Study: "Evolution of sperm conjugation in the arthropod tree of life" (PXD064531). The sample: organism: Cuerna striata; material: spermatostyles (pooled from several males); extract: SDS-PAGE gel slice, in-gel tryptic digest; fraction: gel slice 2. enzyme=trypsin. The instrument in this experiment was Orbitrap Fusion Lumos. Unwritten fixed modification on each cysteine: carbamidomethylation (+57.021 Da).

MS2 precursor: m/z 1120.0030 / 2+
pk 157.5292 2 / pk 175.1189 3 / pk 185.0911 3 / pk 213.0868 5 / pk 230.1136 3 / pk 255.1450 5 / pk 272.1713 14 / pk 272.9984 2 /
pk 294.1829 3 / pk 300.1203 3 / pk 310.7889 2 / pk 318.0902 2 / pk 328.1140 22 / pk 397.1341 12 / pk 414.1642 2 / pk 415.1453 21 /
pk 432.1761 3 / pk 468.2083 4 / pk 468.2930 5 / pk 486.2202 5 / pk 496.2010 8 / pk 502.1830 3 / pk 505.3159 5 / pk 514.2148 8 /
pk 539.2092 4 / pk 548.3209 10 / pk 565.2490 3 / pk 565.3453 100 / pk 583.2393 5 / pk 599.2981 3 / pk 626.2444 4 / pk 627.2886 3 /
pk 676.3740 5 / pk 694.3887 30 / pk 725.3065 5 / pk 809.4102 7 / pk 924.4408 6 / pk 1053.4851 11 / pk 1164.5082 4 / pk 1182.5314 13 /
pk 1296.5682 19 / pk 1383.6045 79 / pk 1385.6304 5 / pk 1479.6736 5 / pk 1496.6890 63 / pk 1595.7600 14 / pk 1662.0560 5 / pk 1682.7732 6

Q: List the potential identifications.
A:
1. AASPDDSVISNEEDDEPPVPR	99%

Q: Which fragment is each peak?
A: {"y(1)": 175.1189, "int SP": 185.0911, "int PD": 213.0868, "b(3)": 230.1136, "y(2)-NH3": 255.1450, "y(2)": 272.1713, "int PPV": 294.1829, "int SPD": 300.1203, "int PDD": 328.1140, "int SPDD": 415.1453, "y(4)": 468.2930, "int PDDSV": 514.2148, "b(6)-H2O": 539.2092, "y(5)-NH3": 548.3209, "y(5)": 565.3453, "b(7)-H2O": 626.2444, "y(6)-H2O": 676.3740, "y(6)": 694.3887, "b(8)-H2O": 725.3065, "y(7)": 809.4102, "y(8)": 924.4408, "y(9)": 1053.4851, "y(10)-H2O": 1164.5082, "y(10)": 1182.5314, "y(11)": 1296.5682, "y(12)": 1383.6045, "y(13)-NH3": 1479.6736, "y(13)": 1496.6890, "y(14)": 1595.7600, "y(15)": 1682.7732}

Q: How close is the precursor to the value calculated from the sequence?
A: The calculated m/z is 1120.0035, so the error is -0.4 ppm.

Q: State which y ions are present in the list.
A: y1, y2, y4, y5, y6, y7, y8, y9, y10, y11, y12, y13, y14 and y15.

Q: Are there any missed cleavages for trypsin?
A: Zero.

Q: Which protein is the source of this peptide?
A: cAMP-dependent protein kinase type II regulatory subunit (g.43130, A0A1B6ENV6, Cuerna arida), residues 59 to 79.